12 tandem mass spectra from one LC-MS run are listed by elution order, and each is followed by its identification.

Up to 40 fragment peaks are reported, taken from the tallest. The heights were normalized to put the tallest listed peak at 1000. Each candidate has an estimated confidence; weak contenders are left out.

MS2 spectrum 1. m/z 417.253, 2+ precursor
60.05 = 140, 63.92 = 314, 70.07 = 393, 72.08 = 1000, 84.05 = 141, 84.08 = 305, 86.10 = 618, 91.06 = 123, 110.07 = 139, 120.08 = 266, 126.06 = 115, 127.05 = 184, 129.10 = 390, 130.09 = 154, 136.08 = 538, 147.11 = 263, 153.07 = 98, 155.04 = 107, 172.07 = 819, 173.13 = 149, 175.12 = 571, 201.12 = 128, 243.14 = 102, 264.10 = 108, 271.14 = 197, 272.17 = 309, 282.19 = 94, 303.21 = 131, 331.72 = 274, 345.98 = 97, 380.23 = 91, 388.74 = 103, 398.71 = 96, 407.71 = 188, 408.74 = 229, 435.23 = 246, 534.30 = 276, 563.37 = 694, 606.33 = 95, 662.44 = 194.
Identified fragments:
175.12,y1+
303.21,y2+
563.37,y4+
282.19,y4++
662.44,y5+
331.72,y5++
388.74,y6++
172.07,b2+
271.14,b3+
380.23,y6-NH3++
155.04,b2-NH3+
243.14,a3+
408.74,precursor-NH3++
72.08,imm V
84.08,imm K-NH3
86.10,imm L/I
120.08,imm F
Best candidate: GNVFLKR (probable, 95%)
Calculated monoisotopic mass: 832.4919 Da | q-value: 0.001 | Observed mass: 832.491 Da

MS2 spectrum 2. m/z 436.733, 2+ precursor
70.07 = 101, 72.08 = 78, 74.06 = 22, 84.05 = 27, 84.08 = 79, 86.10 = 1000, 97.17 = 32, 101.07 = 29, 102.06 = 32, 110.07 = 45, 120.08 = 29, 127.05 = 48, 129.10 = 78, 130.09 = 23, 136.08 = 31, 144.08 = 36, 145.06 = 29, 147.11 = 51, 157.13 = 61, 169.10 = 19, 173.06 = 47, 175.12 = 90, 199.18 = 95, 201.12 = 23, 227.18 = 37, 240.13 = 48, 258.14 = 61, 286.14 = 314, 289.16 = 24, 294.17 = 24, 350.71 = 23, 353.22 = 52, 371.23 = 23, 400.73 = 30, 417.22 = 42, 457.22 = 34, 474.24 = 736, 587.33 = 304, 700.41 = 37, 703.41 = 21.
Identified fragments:
175.12,y1+
289.16,y2+
417.22,y3+
474.24,y4+
587.33,y5+
294.17,y5++
700.41,y6+
350.71,y6++
173.06,b2+
286.14,b3+
457.22,y4-NH3+
145.06,a2+
258.14,a3+
199.18,int LL-CO
227.18,int LL
84.05,imm Q-NH3
86.10,imm L/I
101.07,imm Q
Best candidate: GDLLGQNR (secure, 99%)
Calculated monoisotopic mass: 871.4512 Da | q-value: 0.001 | Observed mass: 871.451 Da

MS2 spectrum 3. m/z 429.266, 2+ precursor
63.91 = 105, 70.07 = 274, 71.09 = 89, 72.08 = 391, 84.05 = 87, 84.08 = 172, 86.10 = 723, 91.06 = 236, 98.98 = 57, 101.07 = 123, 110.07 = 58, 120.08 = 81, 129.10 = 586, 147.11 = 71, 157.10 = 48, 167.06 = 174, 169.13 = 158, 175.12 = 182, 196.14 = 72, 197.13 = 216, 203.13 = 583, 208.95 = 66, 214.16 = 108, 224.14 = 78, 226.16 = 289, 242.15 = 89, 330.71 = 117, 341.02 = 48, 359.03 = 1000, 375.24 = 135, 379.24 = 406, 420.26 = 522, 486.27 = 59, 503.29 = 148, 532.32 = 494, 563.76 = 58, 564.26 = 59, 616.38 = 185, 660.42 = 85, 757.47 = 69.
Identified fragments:
175.12,y1+
375.24,y3+
503.29,y4+
616.38,y5+
242.15,b2+
486.27,y4-NH3+
224.14,b2-H2O+
101.07,a1+
214.16,a2+
420.26,precursor-H2O++
72.08,imm V
84.05,imm Q-NH3
86.10,imm L/I
Best candidate: QLLQTVR (secure, 98%)
Calculated monoisotopic mass: 856.5131 Da | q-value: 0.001 | Observed mass: 856.517 Da

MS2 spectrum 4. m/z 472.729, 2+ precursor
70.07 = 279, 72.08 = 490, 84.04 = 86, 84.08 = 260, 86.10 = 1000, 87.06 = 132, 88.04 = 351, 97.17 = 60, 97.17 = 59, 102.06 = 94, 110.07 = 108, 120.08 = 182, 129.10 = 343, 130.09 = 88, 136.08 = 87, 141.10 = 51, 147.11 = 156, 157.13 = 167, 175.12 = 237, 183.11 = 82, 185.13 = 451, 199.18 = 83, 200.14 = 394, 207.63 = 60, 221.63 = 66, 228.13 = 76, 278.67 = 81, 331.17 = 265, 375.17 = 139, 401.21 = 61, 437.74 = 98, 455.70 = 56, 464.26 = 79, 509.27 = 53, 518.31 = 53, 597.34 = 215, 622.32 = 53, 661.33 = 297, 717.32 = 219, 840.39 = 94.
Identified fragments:
147.11,y1+
375.17,y2+
717.32,y5+
228.13,b2+
129.10,y1-H2O+
130.09,y1-NH3+
87.06,a1+
200.14,a2+
84.08,imm K-NH3
86.10,imm L/I
88.04,imm D
Best candidate: NLNDIC(+125.05)K (probable, 85%)
Calculated monoisotopic mass: 943.4433 Da | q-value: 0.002 | Observed mass: 943.443 Da

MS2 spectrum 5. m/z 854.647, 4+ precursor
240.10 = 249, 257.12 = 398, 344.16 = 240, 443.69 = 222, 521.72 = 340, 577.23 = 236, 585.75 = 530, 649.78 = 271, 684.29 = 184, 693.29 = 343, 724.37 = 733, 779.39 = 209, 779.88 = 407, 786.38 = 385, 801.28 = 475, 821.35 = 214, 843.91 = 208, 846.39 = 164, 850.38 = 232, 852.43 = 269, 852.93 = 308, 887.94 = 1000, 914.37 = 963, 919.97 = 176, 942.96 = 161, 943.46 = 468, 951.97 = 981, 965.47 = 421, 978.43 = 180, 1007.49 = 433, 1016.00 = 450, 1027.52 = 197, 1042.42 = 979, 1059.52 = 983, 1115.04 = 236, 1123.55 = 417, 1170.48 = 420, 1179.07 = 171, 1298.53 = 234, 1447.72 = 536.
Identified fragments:
965.47,y8+
1447.72,y12+
724.37,y12++
852.43,y14++
887.94,y15++
951.97,y16++
1016.00,y17++
1059.52,y18++
1123.55,y19++
801.28,b8+
914.37,b9+
1042.42,b10+
521.72,b10++
1170.48,b11+
585.75,b11++
1298.53,b12+
649.78,b12++
693.29,b13++
821.35,b15++
779.39,y13-H2O++
779.88,y13-NH3++
843.91,y14-NH3++
919.97,y16-CH4SO++
942.96,y16-H2O++
943.46,y16-NH3++
1007.49,y17-NH3++
1027.52,y18-CH4SO++
1115.04,y19-NH3++
1179.07,y20-NH3++
978.43,b10-CH4SO+
577.23,b11-NH3++
684.29,b13-H2O++
850.38,precursor-NH3++++
257.12,int QQ
344.16,int QQS
852.93,y14++ isotope
Best candidate: GGEM(+15.99)DHSALQQQSQQAQQPQEKPDAQM(+15.99)FLK (probable, 90%)
Calculated monoisotopic mass: 3414.5569 Da | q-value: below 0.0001 | Observed mass: 3414.559 Da

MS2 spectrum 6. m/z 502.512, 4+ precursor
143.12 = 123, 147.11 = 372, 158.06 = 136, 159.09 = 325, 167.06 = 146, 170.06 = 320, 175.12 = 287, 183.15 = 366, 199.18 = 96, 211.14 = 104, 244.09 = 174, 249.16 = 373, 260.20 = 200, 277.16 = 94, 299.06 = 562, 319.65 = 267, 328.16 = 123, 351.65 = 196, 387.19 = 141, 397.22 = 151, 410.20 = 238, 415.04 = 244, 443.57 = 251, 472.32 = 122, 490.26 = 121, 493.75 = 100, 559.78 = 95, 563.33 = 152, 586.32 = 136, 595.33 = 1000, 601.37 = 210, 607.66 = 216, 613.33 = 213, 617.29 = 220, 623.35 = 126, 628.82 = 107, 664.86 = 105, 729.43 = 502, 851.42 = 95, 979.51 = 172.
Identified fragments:
147.11,y1+
260.20,y2+
851.42,y7+
979.51,y8+
490.26,y8++
595.33,y10++
397.22,y10+++
607.66,y15+++
563.33,y10-CH4SO++
586.32,y10-H2O++
351.65,b5-NH3++
159.09,imm W
Best candidate: WKQEM(+15.99)VPIKEM(+15.99)TDVLK (probable, 90%)
Calculated monoisotopic mass: 2006.0217 Da | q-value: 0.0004 | Observed mass: 2006.019 Da

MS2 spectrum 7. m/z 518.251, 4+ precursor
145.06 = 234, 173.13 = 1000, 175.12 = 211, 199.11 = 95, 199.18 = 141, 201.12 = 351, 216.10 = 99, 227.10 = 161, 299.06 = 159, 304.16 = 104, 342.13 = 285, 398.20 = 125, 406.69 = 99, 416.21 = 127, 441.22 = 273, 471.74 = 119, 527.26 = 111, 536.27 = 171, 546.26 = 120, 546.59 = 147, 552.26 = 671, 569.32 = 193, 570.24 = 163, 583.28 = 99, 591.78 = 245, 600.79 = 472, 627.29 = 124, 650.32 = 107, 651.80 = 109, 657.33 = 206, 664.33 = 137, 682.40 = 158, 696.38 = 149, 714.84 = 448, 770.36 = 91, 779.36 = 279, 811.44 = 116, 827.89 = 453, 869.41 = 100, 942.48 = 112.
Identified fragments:
175.12,y1+
304.16,y2+
441.22,y3+
569.32,y4+
682.40,y5+
811.44,y6+
942.48,y7+
471.74,y7++
536.27,y8++
600.79,y9++
657.33,y10++
714.84,y11++
779.36,y12++
827.89,y13++
552.26,y13+++
201.12,b2+
416.21,b5+
527.26,y8-H2O++
591.78,y9-H2O++
770.36,y12-H2O++
398.20,b5-H2O+
173.13,a2+
145.06,int SG
199.11,int PE-CO
216.10,int SGA
227.10,int PE
342.13,int PED
Best candidate: SLSGAPEDLEEMEIKHER (secure, 99%)
Calculated monoisotopic mass: 2068.9735 Da | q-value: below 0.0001 | Observed mass: 2068.975 Da

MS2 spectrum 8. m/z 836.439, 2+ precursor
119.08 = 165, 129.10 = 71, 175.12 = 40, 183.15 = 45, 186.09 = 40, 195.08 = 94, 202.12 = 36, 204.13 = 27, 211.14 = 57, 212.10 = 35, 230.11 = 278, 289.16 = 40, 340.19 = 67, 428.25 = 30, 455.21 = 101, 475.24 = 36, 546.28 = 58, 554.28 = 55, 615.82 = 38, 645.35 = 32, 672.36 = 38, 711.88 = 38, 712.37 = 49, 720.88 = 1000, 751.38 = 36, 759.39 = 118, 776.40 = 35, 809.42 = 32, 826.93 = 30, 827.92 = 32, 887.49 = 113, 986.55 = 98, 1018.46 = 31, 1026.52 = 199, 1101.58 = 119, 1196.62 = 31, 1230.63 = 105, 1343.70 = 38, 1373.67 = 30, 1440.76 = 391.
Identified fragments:
204.13,y2+
1018.46,y9+
1373.67,y12+
751.38,y13++
428.25,b4+
129.10,y1-H2O+
827.92,precursor-NH3++
Best candidate: VAKELLDNWAEAQGK (probable, 90%)
Calculated monoisotopic mass: 1670.8628 Da | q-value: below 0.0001 | Observed mass: 1670.863 Da

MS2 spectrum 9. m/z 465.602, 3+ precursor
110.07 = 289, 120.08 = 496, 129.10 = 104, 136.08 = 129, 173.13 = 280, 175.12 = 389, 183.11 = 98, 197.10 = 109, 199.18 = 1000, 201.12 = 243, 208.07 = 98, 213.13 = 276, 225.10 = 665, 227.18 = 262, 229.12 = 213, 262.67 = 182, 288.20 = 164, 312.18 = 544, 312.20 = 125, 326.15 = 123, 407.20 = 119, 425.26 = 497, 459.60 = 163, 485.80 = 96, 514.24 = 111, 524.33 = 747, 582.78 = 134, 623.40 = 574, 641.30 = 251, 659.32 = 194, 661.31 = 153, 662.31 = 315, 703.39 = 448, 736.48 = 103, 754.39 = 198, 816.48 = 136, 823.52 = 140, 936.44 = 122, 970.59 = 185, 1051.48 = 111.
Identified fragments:
175.12,y1+
288.20,y2+
425.26,y3+
213.13,y3++
524.33,y4+
262.67,y4++
623.40,y5+
312.20,y5++
736.48,y6+
823.52,y7+
970.59,y8+
485.80,y8++
225.10,b2+
326.15,b3+
659.32,b6+
407.20,b4-H2O+
641.30,b6-H2O+
754.39,b7-H2O+
197.10,a2+
459.60,precursor-H2O+++
173.13,int TV-CO
183.11,int TV-H2O
201.12,int TV
110.07,imm H
120.08,imm F
Best candidate: SHTVFSIVVHIR (secure, 99%)
Calculated monoisotopic mass: 1393.7830 Da | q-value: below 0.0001 | Observed mass: 1393.784 Da

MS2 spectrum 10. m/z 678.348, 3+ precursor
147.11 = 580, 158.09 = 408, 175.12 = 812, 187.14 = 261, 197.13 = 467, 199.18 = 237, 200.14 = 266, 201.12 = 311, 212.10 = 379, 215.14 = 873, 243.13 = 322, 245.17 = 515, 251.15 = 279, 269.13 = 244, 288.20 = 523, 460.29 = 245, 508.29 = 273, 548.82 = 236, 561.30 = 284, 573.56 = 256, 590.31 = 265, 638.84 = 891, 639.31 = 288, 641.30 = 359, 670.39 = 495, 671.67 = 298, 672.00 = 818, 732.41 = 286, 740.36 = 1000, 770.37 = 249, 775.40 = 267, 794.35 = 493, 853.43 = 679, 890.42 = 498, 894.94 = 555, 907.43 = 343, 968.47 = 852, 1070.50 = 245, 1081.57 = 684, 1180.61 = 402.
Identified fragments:
147.11,y1+
639.31,y5+
740.36,y6+
968.47,y8+
1081.57,y9+
853.43,b9+
1180.61,b12+
269.13,b3-H2O+
Best candidate: ATNPAAQQAVLDLTSNQYK (probable, 90%)
Calculated monoisotopic mass: 2032.0225 Da | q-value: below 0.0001 | Observed mass: 2032.022 Da

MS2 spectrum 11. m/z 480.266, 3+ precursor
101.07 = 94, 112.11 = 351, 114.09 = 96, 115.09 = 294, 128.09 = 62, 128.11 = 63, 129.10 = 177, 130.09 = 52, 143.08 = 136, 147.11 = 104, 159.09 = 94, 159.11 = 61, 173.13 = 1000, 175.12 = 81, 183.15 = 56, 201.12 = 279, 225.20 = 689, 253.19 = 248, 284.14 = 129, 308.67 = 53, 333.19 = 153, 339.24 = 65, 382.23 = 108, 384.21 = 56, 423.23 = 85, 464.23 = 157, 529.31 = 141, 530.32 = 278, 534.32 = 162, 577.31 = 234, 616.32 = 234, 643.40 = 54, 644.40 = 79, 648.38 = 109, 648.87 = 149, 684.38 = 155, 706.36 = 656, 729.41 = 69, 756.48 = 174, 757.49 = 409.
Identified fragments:
147.11,y1+
333.19,y2+
616.32,y4+
308.67,y4++
729.41,y5+
534.32,y8++
684.38,y11++
143.08,b2+
129.10,y1-H2O+
130.09,y1-NH3+
115.09,a2+
339.24,int PLK
159.09,imm W
Best candidate: AANDPLKIPWWK (secure, 99%)
Calculated monoisotopic mass: 1437.7769 Da | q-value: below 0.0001 | Observed mass: 1437.776 Da

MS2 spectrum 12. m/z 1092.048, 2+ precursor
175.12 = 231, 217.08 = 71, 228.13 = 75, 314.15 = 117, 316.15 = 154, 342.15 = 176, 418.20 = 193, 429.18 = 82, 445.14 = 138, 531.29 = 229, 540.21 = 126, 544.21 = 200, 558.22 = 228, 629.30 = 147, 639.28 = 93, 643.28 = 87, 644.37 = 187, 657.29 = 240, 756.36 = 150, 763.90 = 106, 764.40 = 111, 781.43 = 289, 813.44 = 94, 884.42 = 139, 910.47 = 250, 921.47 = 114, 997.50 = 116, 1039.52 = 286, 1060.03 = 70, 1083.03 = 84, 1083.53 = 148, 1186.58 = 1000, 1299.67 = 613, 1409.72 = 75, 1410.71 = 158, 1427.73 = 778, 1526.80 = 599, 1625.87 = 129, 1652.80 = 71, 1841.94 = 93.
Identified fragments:
175.12,y1+
418.20,y3+
531.29,y4+
644.37,y5+
781.43,y6+
910.47,y7+
1039.52,y8+
1186.58,y9+
1299.67,y10+
1427.73,y11+
1526.80,y12+
763.90,y12++
1625.87,y13+
813.44,y13++
1841.94,y15+
921.47,y15++
342.15,b2+
429.18,b3+
558.22,b4+
657.29,b5+
756.36,b6+
884.42,b7+
997.50,b8+
1652.80,b13+
764.40,y6-NH3+
1409.72,y11-H2O+
1410.71,y11-NH3+
540.21,b4-H2O+
639.28,b5-H2O+
314.15,a2+
629.30,a5+
1083.03,precursor-H2O++
1083.53,precursor-NH3++
217.08,int SE
228.13,int VQ
316.15,int SEV
445.14,int C(+125.05)SE
544.21,int C(+125.05)SEV
Best candidate: LC(+125.05)SEVVQIFEEHLLNER (secure, 99%)
Calculated monoisotopic mass: 2182.0729 Da | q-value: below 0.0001 | Observed mass: 2182.081 Da

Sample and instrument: This sample is of Drosophila melanogaster origin. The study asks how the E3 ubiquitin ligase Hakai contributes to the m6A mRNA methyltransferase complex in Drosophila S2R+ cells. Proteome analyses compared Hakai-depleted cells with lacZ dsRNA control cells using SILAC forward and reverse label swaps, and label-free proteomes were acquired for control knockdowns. Digestion: trypsin. Mass spectrometer: Q Exactive Plus. Fragmentation method: HCD.